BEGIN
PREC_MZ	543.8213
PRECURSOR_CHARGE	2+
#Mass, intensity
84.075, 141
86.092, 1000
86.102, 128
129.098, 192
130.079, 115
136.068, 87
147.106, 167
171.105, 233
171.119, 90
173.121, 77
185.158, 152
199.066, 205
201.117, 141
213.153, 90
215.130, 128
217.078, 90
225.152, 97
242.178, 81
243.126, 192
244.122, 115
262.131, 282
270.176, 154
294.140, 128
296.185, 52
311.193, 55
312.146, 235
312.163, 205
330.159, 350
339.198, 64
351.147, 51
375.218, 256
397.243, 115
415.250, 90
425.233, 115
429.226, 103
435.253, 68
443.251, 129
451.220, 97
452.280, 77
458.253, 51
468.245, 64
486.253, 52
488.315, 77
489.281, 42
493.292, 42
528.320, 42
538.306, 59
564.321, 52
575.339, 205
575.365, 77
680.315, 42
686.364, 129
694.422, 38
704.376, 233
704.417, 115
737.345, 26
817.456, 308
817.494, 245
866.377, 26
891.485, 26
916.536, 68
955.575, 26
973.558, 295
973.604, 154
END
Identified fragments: 375.218 = y3 +LDK, 488.315 = y4 +L, 575.339 = y5 +S, 704.376 = y6 +E, 817.456 = y7 +I, 916.536 = y8 +V, 973.558 = y9 +G, 270.176 = b3 +IGV, 686.364 = y6-18, 694.422 = b7-18, 443.251 = internal IESL
Interpretation: IGVIESLLDK (very high, 99%)
Modified residues: none
Calculated mass: 1085.6332 Da
Explained intensity: 22%
Bonds covered: 7 of 9
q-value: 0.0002
From protein: Phosphoglycerate kinase (pgk, P40924)
Organism: Bacillus subtilis
Neutral mass: 1085.628 Da
Order not fixed by the main ion series: L8-K10

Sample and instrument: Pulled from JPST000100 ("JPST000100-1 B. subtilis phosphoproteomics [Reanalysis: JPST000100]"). The biological source of the sample is Bacillus subtilis. Experimental condition: extract: phosphopeptide enrichment. The protein sample was treated with trypsin for digestion. The instrument used was TripleTOF 5600.